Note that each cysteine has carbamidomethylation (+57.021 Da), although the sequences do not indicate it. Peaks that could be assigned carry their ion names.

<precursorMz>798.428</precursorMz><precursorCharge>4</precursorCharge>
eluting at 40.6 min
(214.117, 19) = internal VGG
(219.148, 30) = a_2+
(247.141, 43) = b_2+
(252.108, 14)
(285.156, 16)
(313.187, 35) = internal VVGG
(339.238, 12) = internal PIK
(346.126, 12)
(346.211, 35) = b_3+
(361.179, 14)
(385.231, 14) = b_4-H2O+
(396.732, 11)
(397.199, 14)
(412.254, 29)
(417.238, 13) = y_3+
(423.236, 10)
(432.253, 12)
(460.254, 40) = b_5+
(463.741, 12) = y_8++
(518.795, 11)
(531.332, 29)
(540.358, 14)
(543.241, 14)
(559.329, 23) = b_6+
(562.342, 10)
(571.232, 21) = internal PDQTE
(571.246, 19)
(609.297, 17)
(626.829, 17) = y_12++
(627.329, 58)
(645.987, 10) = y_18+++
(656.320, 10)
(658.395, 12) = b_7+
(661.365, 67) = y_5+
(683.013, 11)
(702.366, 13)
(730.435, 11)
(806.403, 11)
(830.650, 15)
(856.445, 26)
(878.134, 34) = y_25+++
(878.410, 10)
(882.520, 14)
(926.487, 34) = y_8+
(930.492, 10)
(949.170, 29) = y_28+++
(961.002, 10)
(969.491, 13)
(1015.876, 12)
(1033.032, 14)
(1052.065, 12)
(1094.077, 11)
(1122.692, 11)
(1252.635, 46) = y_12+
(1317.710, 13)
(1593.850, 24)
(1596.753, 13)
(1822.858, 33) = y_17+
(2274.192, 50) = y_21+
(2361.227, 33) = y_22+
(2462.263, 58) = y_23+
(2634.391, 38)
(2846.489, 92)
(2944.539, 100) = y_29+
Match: FVVGGVVATSPIKLPDQTEPASAAGHPFLER [good, 90%]
Formula: C145H228N38O43
Share of listed intensity explained: 54%
Bond coverage: 14 of 30
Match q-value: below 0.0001
Protein: 4-deoxy-L-threo-5-hexosulose-uronate ketol-isomerase (kduI, B8H5V5)
Protein's organism: Caulobacter vibrioides

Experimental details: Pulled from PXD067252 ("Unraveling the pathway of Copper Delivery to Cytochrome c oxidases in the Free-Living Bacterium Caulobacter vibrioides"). Taxonomy: Caulobacter vibrioides NA1000. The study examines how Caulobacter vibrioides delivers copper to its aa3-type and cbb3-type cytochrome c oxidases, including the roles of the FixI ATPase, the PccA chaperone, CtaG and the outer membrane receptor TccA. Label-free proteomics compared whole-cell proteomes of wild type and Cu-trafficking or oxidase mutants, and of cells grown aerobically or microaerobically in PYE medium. Digested with trypsin. Instrument used: timsTOF Pro.